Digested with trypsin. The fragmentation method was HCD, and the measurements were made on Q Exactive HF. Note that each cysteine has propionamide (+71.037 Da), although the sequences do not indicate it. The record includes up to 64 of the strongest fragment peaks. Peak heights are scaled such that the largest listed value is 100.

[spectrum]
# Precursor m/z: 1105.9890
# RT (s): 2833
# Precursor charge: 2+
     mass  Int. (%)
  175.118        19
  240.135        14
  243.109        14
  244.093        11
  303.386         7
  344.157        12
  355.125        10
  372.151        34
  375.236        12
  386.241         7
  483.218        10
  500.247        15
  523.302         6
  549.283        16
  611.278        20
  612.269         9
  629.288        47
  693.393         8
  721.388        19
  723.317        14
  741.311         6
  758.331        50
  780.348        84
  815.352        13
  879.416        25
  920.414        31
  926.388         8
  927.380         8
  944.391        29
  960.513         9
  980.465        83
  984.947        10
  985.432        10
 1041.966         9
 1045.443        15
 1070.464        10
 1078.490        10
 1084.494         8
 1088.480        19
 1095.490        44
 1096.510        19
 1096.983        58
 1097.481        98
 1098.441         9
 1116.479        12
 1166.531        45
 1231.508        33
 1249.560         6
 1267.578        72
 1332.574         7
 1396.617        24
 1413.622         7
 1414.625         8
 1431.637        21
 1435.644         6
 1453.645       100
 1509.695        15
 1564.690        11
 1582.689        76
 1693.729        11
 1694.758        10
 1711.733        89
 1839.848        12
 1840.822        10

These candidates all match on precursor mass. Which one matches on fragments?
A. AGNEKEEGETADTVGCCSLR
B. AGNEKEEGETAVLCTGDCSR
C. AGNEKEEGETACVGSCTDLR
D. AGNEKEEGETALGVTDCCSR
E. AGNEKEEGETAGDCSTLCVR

Choice A (AGNEKEEGETADTVGCCSLR). Looking at matched b and y ions, we get 29 for A, 22 for B, 22 for C, 22 for D and 22 for E.

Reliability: 99%
Fragment assignments: {"1453.65": "y13", "1097.48": "precursor-NH3 2+", "1711.73": "y15", "780.35": "y6", "980.47": "y8", "1582.69": "y14", "1267.58": "y11", "1096.98": "precursor-H2O 2+", "758.33": "b7", "629.29": "b6", "1166.53": "y10", "1095.49": "y9", "372.15": "b4", "1231.51": "b12", "920.41": "y16 2+", "944.39": "b9", "879.42": "y7", "1396.62": "y12", "1431.64": "b14", "611.28": "b6-H2O", "1088.48": "a11", "175.12": "y1", "549.28": "y4", "500.25": "b5", "1045.44": "b10", "243.11": "b3", "815.35": "b8", "344.16": "a4", "1116.48": "b11", "375.24": "y3", "244.09": "internal-NE", "1693.73": "y15-H2O", "1564.69": "y14-H2O", "984.95": "y17 2+", "355.13": "b4-NH3", "483.22": "b5-NH3", "1070.46": "y19 2+", "1041.97": "y18 2+", "612.27": "b6-NH3", "926.39": "b9-H2O", "1414.63": "b14-H2O M+1", "927.38": "b9-NH3", "1413.62": "b14-H2O", "1332.57": "b13", "741.31": "b7-NH3", "1249.56": "y11-H2O", "1435.64": "y13-H2O"}